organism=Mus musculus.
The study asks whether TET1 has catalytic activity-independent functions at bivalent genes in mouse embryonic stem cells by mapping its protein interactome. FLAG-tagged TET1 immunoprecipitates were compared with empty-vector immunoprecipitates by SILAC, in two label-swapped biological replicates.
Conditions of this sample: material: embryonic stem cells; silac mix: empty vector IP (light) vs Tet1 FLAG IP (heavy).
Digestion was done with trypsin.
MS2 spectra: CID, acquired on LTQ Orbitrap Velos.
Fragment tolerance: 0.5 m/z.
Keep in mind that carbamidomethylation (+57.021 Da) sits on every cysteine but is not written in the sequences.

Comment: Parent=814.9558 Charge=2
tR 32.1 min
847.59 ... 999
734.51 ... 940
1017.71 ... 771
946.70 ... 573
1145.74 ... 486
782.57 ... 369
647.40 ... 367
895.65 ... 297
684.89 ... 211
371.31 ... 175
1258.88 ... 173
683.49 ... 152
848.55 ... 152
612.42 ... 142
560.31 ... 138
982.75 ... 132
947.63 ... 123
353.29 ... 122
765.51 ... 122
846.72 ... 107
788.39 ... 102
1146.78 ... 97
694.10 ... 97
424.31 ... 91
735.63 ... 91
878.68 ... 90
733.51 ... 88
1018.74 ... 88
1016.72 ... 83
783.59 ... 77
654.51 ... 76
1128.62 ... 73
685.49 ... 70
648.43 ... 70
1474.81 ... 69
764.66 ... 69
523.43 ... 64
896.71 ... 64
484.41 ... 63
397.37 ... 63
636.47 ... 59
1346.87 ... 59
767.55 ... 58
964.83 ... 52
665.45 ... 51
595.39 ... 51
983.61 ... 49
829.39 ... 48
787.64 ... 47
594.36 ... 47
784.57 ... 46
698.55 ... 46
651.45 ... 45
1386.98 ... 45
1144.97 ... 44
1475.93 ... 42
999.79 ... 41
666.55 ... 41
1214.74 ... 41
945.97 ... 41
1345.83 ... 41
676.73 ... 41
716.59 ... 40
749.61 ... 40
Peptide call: LEQLQAVLSSYLEK[+8.0142] 0.99
Modifications: a heavy SILAC label on K14 | Calculated mass: 1627.8912 Da | Bonds covered: 12 of 13 | Protein match: WD repeat-containing protein 18 (Wdr18, Q4VBE8) | Residues: 376-389 | Protein's organism: Mus musculus | Precursor neutral mass: 1627.897 Da
Fragment annotation: 353.29 b3-H2O, 371.31 b3, 397.37 y3, 424.31 y7++, 484.41 b4, 560.31 y4, 594.36 b5-H2O, 595.39 b5-NH3, 612.42 b5, 647.40 y5, 648.43 y5 M+1, 665.45 b6-H2O, 683.49 b6, 694.10 y12++, 734.51 y6, 735.63 y6 M+1, 764.66 b7-H2O, 765.51 b7-NH3, 782.57 b7, 783.59 b7 M+1, 847.59 y7, 848.55 y7 M+1, 878.68 b8-NH3, 895.65 b8, 896.71 b8 M+1, 946.70 y8, 947.63 y8 M+1, 982.75 b9, 983.61 b9 M+1, 999.79 y9-H2O, 1017.71 y9, 1018.74 y9 M+1, 1145.74 y10, 1146.78 y10 M+1, 1214.74 b11-H2O, 1258.88 y11, 1345.83 b12, 1386.98 y12, 1474.81 b13, 1475.93 b13 M+1